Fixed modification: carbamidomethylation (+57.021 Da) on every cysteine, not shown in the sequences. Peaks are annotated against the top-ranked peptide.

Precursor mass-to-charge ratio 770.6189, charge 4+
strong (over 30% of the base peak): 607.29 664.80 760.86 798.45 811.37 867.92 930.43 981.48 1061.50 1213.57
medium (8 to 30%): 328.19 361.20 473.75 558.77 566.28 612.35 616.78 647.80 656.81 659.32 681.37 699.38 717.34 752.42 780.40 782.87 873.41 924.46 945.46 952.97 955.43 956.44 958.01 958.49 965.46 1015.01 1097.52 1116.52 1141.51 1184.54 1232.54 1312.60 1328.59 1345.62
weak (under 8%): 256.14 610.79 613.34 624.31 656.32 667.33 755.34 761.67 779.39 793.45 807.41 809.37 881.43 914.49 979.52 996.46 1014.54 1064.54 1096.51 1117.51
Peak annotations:
mz,ion
473.75,y7++
624.31,y10++
717.34,y12++
782.87,y13++
811.37,y14++
867.92,y15++
924.46,y16++
952.97,y17++
981.48,y18++
1141.51,y20++
612.35,b6+
699.38,b7+
798.45,b8+
1232.54,b12+
616.78,b12++
1345.62,b13+
681.37,b7-H2O+
Interpretation: VRDAGISVCCGGIIGMGESVDDRCNLLR
Confidence in the match: 0.99
Lower-ranked matches: none
Formula: C123H211N41O43S4
Monoisotopic mass: 3078.4467 Da
Share of listed intensity explained: 37%
Cleavages seen: 12 of 27
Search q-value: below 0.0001
Taxon: Myxococcus xanthus
Observed mass: 3078.446 Da

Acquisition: Sample source (organism): Myxococcus xanthus DK 1622. Sample conditions: strain: DK1622 background; material: cells. The sample was digested using trypsin. Setup: Orbitrap Exploris 480, HCD.